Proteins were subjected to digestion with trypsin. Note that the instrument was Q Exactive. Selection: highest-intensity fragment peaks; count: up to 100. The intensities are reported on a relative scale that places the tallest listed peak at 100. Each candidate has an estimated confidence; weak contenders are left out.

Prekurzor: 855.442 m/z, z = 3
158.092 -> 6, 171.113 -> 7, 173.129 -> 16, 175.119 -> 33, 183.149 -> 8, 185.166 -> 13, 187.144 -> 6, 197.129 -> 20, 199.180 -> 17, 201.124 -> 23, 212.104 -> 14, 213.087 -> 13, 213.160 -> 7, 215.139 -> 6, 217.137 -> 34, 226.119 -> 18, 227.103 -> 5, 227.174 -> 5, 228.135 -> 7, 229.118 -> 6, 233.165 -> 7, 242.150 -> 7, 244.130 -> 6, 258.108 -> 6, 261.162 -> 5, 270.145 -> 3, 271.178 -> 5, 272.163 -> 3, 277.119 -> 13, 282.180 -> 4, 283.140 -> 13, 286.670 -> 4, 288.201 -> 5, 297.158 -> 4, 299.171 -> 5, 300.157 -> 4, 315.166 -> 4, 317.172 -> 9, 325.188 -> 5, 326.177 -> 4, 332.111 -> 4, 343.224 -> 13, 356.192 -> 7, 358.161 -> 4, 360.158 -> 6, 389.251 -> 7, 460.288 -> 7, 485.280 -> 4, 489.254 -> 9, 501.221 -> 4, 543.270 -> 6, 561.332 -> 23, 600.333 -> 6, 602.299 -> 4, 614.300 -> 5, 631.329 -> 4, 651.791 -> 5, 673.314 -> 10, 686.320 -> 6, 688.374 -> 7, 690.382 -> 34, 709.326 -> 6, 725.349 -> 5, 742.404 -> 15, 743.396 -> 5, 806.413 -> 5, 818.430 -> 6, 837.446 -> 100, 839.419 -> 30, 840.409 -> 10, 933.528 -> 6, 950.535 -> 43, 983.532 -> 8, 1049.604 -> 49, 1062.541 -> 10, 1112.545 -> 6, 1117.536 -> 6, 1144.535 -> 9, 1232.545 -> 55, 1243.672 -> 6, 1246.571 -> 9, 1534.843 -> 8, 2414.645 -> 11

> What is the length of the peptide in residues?
The peptide has 24 residues.

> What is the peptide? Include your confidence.
VTDDAEDKTAADLAVVLFETATLR
Confidence: 0.99

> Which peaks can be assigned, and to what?
175.119 is y1+; 288.201 is y2+; 389.251 is y3+; 460.288 is y4+; 561.332 is y5+; 690.382 is y6+; 837.446 is y7+; 950.535 is y8+; 1049.604 is y9+; 201.124 is b2+; 1232.545 is b12+; 673.314 is b13++; 158.092 is y1-NH3+; 271.178 is y2-NH3+; 272.163 is y5-H2O++; 173.129 is a2+; 171.113 is int. AV; 185.166 is int. VL-CO; 187.144 is int. TL-CO; 197.129 is int. TL-H2O; 213.160 is int. VL; 215.139 is int. TL; 229.118 is int. DL; 233.165 is int. LF-CO; 244.130 is int. DK; 258.108 is int. AAD; 261.162 is int. LF; 277.119 is int. FE; 300.157 is int. ADL; 332.111 is int. TDD

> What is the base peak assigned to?
At m/z 837.446 the ion is y7+, which denotes the last 7 residues (FETATLR), charge 1+.

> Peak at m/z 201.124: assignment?
The identity of the m/z 201.124 peak is b2+: the first 2 residues (VT), charge 1+.

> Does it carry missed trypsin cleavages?
Yes: after K8 (1 in all).

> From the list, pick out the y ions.
y1, y2, y3, y4, y5, y6, y7, y8 and y9.